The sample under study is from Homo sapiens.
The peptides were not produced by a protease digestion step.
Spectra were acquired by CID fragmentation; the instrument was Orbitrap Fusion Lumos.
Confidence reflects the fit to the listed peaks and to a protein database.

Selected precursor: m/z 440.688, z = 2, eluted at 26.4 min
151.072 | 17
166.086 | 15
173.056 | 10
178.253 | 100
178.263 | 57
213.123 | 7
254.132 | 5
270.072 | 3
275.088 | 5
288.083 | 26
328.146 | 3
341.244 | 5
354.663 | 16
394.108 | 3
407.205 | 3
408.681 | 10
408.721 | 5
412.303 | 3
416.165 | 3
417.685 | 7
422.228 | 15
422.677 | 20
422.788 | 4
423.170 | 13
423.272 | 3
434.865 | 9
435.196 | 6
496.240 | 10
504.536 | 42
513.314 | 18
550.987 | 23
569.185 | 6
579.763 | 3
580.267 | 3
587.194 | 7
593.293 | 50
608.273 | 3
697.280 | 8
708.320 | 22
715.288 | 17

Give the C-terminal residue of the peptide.
Phenylalanine, written F.

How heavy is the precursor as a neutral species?
The expression (m/z − 1.00728) × 2 evaluates to 879.361 Da.

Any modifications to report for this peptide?
No, none.

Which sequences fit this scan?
{"GDDPSDKF": "99%"}

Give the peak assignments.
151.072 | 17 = ?
166.086 | 15 = y1
173.056 | 10 = b2
178.253 | 100 = ?
178.263 | 57 = ?
213.123 | 7 = ?
254.132 | 5 = ?
270.072 | 3 = b3-H2O
275.088 | 5 = ?
288.083 | 26 = b3
328.146 | 3 = ?
341.244 | 5 = ?
354.663 | 16 = y6 2+
394.108 | 3 = ?
407.205 | 3 = ?
408.681 | 10 = ?
408.721 | 5 = ?
412.303 | 3 = ?
416.165 | 3 = ?
417.685 | 7 = ?
422.228 | 15 = ?
422.677 | 20 = ?
422.788 | 4 = ?
423.170 | 13 = ?
423.272 | 3 = ?
434.865 | 9 = ?
435.196 | 6 = ?
496.240 | 10 = y4
504.536 | 42 = ?
513.314 | 18 = ?
550.987 | 23 = ?
569.185 | 6 = b6-H2O
579.763 | 3 = ?
580.267 | 3 = ?
587.194 | 7 = b6
593.293 | 50 = y5
608.273 | 3 = ?
697.280 | 8 = b7-H2O
708.320 | 22 = y6
715.288 | 17 = b7

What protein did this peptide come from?
Fibrinogen gamma chain (FGG, P02679), residues 322 to 329.

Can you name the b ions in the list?
b2, b3, b6 and b7.

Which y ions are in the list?
y1, y4, y5 and y6.